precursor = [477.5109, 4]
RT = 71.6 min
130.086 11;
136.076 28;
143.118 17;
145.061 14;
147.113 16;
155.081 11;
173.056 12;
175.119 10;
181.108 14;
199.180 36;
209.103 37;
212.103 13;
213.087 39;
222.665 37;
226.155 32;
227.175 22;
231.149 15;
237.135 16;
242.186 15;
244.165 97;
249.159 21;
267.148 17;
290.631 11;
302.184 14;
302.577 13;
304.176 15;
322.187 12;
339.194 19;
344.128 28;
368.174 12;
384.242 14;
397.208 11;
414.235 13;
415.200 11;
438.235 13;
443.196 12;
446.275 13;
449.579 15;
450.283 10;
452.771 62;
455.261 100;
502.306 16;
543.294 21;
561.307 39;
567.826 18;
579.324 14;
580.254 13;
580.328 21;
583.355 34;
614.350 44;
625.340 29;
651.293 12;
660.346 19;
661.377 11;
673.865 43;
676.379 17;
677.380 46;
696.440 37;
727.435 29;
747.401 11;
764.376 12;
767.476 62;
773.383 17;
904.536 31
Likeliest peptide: DGLKFPDMVHALKPNPK [confident, 99%]
Mods: none
Error: +0.5 ppm
Explained intensity: 67%
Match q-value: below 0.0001
Taxon: Cajanus cajan
Precursor neutral mass: 1906.014 Da
Order not fixed by the main ion series: D1-G2, L3-K4, P14-N15
Annotated peaks:
  130.086 y1-NH3
  145.061 a2
  147.113 y1
  173.056 b2
  181.108 internal HA-CO
  209.103 internal HA
  212.103 internal PN
  213.087 internal PD
  226.155 y2-H2O
  237.135 internal VH
  242.186 internal LK
  244.165 y2
  302.184 y8^3
  322.187 internal HAL
  344.128 internal PDM
  368.174 internal MVH
  384.242 y7^2
  397.208 b4-NH3
  414.235 b4
  438.235 y4-NH3
  443.196 internal PDMV
  446.275 internal GLKF
  449.579 y12^3
  450.283 internal HALK
  452.771 y8^2
  455.261 y4
  502.306 y9^2
  543.294 b5-H2O
  561.307 b5
  567.826 y10^2
  580.254 internal PDMVH
  583.355 y5
  625.340 y11^2
  651.293 internal PDMVHA
  673.865 y12^2
  696.440 y6
  747.401 y13^2
  767.476 y7
  773.383 b7
  904.536 y8

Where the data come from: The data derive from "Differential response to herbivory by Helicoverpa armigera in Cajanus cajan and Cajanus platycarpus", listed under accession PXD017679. This sample is of Cajanus cajan origin. The sample: material: leaf. Digestion: trypsin. Instrument = Q Exactive HF.